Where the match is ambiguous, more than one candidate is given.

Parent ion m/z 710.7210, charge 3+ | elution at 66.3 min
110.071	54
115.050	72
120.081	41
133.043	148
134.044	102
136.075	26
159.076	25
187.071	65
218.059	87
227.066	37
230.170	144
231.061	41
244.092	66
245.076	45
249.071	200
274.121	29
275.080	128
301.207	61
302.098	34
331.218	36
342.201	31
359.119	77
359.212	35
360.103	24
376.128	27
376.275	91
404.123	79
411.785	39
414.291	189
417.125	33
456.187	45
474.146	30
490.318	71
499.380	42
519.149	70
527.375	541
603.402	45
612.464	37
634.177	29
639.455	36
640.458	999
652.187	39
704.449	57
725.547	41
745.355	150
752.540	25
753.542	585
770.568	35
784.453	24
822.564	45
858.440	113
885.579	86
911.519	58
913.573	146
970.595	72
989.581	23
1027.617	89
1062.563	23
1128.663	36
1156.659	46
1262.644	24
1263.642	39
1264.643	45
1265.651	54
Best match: [+229.1629]-TPSDDLPWGDLTLNK[+229.1629]
How sure: high, 90%
Modifications: a TMT 6/10/11-plex tag on the N-terminus and a TMT 6/10/11-plex tag on K15 | Formula: C90[13C]8H154N20[15N]2O30 | Calculated mass: 2129.1410 Da | Precursor mass error: +0.1 ppm | Bond coverage: 8 of 14 | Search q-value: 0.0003 | Observed mass: 2129.141 Da | Stretches of unproven order: P2-D5, P7-W8, G9-L11
Matched peaks: b5 745.355, tag ion 230.170, b6 858.440, y1 376.275, y2 490.318, y4 704.449, y3 603.402, b1 331.218, y7 989.581

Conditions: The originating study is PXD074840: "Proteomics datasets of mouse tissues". Sample: Mus musculus. Experimental condition: strain: C57BL/6N; sex: male and female mixed in TMT set. Protein digestion was performed with trypsin. The fragmentation method was HCD, and the measurements were made on Orbitrap Exploris 240.